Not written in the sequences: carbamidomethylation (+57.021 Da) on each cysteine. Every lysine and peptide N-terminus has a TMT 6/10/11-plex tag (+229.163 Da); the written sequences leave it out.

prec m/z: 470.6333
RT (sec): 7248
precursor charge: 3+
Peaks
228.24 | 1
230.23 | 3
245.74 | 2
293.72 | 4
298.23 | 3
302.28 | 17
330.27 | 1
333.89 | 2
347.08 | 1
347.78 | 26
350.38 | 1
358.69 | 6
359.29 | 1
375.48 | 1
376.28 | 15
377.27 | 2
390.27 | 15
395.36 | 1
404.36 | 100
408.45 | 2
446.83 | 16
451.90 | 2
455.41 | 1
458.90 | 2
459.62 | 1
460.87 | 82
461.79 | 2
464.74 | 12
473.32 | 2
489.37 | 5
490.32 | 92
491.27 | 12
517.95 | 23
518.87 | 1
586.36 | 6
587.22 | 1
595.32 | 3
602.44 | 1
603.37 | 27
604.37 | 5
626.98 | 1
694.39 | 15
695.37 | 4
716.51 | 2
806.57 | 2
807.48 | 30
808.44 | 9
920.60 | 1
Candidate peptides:
1. HIDVLINK | 99%
Modifications: only the fixed ones
Monoisotopic mass: 1408.8808 Da
Share of listed intensity explained: 88%
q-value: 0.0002
From protein: Sterol carrier protein 2 (Scp2, P11915)
Position in protein: 143-150
Species: Rattus norvegicus
Neutral mass: 1408.878 Da
Stretches of unproven order: H1-D3
Assigned peaks: 245.74 [y2++], 298.23 [b3++], 302.28 [y3++], 347.78 [b4++], 358.69 [y4++], 376.28 [y1], 377.27 [y1 iso1], 404.36 [b5++], 451.90 [b6-H2O++], 460.87 [b6++], 464.74 [precursor-H2O+++], 473.32 [y2-NH3], 490.32 [y2], 491.27 [y2 iso1], 517.95 [b7++], 586.36 [y3-NH3], 587.22 [y3-NH3 iso1], 595.32 [b3], 603.37 [y3], 604.37 [y3 iso1], 694.39 [b4], 695.37 [b4 iso1], 716.51 [y4], 807.48 [b5], 808.44 [b5 iso1], 920.60 [b6]

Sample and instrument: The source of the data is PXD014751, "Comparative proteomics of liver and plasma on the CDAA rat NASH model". organism=Rattus norvegicus. Experimental condition: strain: Han Wistar (RjHan:WI); time: 12 weeks on diet; diet: CDAA and CSAA animals mixed in one TMT plex. The proteins had been digested by trypsin. Peptides were fragmented with CID and the spectra were recorded on Orbitrap Fusion Lumos. Low-resolution MS/MS; allow 0.5 m/z on fragment masses.